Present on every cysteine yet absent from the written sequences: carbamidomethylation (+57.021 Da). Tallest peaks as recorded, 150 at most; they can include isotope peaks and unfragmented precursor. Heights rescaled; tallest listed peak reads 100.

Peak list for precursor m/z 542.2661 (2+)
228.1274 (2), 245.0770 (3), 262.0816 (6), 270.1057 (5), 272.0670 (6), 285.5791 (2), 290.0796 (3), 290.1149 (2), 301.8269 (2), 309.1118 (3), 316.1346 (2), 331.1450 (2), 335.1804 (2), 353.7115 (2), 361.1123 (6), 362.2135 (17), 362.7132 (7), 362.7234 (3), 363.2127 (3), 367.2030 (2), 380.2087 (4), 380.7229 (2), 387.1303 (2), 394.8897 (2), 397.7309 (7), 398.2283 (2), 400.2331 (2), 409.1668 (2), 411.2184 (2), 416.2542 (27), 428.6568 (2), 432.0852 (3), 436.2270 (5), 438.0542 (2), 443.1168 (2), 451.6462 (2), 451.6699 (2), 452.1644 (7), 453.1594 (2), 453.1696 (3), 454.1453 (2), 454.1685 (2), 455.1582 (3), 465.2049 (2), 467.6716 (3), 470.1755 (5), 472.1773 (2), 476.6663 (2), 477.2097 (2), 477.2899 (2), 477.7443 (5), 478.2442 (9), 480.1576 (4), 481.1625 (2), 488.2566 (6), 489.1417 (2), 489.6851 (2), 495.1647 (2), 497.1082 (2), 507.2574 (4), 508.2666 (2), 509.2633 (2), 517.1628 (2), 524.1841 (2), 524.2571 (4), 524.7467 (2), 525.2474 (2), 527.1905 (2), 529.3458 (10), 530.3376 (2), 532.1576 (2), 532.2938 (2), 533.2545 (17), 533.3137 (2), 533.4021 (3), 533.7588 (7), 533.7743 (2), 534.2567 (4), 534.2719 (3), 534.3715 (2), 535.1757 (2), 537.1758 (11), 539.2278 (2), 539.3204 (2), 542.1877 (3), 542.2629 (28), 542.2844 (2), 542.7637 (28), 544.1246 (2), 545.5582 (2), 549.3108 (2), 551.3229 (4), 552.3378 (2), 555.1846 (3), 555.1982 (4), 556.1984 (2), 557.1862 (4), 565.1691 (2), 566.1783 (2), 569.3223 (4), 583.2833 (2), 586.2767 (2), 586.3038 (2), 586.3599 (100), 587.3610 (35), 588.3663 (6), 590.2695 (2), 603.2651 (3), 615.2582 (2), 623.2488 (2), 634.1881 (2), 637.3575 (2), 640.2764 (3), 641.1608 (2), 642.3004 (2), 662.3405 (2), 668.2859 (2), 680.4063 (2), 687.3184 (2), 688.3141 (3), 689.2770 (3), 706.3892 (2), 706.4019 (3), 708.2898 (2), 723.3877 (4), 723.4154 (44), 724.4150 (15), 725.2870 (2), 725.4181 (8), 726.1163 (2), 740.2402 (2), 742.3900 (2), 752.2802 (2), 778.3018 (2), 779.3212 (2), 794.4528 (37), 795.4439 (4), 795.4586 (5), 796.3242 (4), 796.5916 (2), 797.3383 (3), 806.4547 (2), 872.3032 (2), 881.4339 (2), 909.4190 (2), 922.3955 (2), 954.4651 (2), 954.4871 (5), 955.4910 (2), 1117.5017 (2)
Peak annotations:
416.2542 y4
529.3458 y5 +I
586.3599 y6 +G
723.4154 y7 +H
362.2135 y7 2+
794.4528 y8 +A
397.7309 y8 2+
954.4871 y9 +C
477.7443 y9 2+
290.0796 b2 +EC
361.1123 b3 +A
555.1982 b5 +HG
668.2859 b6 +I
725.2870 b7 +G
796.3242 b8 +A
909.4190 b9 +I
706.4019 y7-NH3
272.0670 b2-H2O
480.1576 b4-H2O
537.1758 b5-H2O
262.0816 a2
640.2764 a6
533.2545 prec-H2O 2+
542.2629 prec 2+
362.7132 y7 2+ isotope
363.2127 y7 2+ 2nd isotope
481.1625 b4-H2O isotope
533.7588 prec-H2O 2+ isotope
534.2567 prec-H2O 2+ 2nd isotope
542.7637 prec 2+ isotope
556.1984 b5 isotope
587.3610 y6 isotope
588.3663 y6 2nd isotope
724.4150 y7 isotope
725.4181 y7 2nd isotope
795.4586 y8 isotope
955.4910 y9 isotope
Top candidate: ECAHGIGAIR (secure, 99%)
Molecular formula: C44H74N16O14S
Monoisotopic mass: 1082.5291 Da
Precursor error: -10.6 ppm
Share of listed intensity explained: 63%
Peptide ends: one end was not made by the enzyme
Residues the ladder does not order: none

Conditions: Sample conditions: organism: Macaca fascicularis; material: sperm. The protein sample was treated with trypsin for digestion. Instrument | timsTOF Pro.